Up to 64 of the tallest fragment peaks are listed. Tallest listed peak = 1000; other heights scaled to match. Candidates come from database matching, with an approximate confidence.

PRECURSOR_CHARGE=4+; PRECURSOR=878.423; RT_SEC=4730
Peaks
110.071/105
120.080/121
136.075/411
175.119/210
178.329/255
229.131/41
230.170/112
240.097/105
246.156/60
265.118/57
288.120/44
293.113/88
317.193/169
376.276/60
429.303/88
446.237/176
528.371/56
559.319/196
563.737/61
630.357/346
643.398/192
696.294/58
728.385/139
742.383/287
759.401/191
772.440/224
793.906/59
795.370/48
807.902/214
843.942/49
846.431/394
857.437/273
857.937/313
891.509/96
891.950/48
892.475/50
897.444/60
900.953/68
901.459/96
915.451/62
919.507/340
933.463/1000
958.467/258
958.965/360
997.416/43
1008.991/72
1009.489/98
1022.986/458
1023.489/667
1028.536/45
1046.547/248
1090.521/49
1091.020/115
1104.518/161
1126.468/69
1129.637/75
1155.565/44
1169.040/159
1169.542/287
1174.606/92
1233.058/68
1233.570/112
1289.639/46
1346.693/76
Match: AK[TMT6plex]VDEFPLC[Carbamidomethyl]GHMVSDEYEQLSSEALEAAR (almost certain)
Elemental formula: C148[13C]4H237N38[15N]O52S2; Theoretical neutral mass: 3509.6646 Da; Explained intensity: 87%; Bond coverage: 25 of 28; Protein's organism: Homo sapiens; Observed mass: 3509.663 Da; Order not fixed by the main ion series: A1-K2, P7-L8, C9-G10
Interpreted peaks:
ion	m/z
y(1)	175.119
y(2)	246.156
y(3)	317.193
y(4)	446.237
y(5)	559.319
y(6)	630.357
y(7)	759.401
y(8)	846.431
y(9)	933.463
y(10)	1046.547
y(11)	1174.606
b(2)	429.303
b(3)	528.371
b(4)	643.398
b(5)	772.440
b(6)	919.507
b(8)	1129.637
b(10)	1346.693
b(11)^2	742.383
b(12)^2	807.902
b(13)^2	857.437
b(14)^2	900.953
b(15)^2	958.467
b(16)^2	1022.986
b(17)^2	1104.518
b(18)^2	1169.040
b(19)^2	1233.058
y(2)-NH3	229.131
y(9)-H2O	915.451
y(10)-H2O	1028.536
b(14)-H2O^2	891.950
a(6)	891.509
int(EY-CO)	265.118
int(SEA)	288.120
int(EY)	293.113
int(PLC[Carbamidomethyl]GHM)	696.294
imm. H	110.071
imm. F	120.080
imm. Y	136.075
whole tag	230.170
b(13)^2 13C	857.937
b(14)^2 13C	901.459
b(15)^2 13C	958.965
b(16)^2 13C	1023.489
b(18)^2 13C	1169.542
b(19)^2 13C	1233.570

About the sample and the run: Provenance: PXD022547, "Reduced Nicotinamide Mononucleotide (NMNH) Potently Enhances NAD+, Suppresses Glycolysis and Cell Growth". The sample originates from Homo sapiens. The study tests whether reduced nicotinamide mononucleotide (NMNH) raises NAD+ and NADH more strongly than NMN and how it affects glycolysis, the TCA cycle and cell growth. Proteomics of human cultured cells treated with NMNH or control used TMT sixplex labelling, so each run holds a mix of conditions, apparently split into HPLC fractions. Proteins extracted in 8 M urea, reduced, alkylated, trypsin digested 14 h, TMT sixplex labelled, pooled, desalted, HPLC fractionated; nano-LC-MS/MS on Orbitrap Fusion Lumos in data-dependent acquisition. Conditions of this sample: material: cultured cells. Cleaved with trypsin. The measurements used Orbitrap Fusion Lumos as the mass spectrometer and HCD for fragmentation.